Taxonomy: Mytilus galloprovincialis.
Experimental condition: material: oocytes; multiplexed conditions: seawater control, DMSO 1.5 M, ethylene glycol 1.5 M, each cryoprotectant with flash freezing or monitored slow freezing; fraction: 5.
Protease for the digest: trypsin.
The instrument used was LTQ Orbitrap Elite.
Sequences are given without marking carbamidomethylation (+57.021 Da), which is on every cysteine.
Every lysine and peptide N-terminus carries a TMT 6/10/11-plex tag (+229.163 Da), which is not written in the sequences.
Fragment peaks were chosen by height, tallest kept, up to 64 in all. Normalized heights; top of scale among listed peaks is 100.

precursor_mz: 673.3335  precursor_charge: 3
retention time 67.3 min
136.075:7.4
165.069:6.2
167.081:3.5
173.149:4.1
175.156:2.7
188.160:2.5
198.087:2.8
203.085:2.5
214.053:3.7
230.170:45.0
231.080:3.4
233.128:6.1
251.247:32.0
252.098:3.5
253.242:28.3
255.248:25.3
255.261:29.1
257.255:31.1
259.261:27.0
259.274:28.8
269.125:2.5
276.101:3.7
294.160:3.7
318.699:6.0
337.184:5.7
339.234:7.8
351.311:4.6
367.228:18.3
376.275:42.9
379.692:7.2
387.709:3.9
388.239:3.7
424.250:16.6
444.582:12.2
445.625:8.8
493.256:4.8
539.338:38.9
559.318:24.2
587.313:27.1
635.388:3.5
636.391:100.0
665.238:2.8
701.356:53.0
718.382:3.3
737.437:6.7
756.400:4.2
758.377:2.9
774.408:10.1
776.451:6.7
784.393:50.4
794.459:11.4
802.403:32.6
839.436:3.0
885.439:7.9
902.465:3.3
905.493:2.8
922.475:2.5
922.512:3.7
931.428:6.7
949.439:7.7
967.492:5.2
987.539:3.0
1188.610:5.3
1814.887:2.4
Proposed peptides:
  HGYNTM[Oxidation]M[Oxidation]QGTPYK [99%]
Molecular formula: C82[13C]8H138N20[15N]2O26S2 | Intensity explained: 62% | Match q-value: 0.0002 | Measured neutral mass: 2016.979 Da
Fragment annotation: y3 at 636.391 | b4 at 701.356 | b5-H2O at 784.393 | whole tag at 230.170 | y1 at 376.275 | y2 at 539.338 | b5 at 802.403 | b3 at 587.313 | a3 at 559.318 | b1 at 367.228 | b2 at 424.250 | y5 at 794.459 | a5 at 774.408 | b6-CH4SO at 885.439 | a1 at 339.234 | b6 at 949.439 | imm(Y) at 136.075 | y4 at 737.437 | b6-H2O at 931.428 | y5-H2O at 776.451 | y3(2+) at 318.699 | int M[Oxidation]Q at 276.101 | y6 at 922.512 | b3(2+) at 294.160 | y6-NH3 at 905.493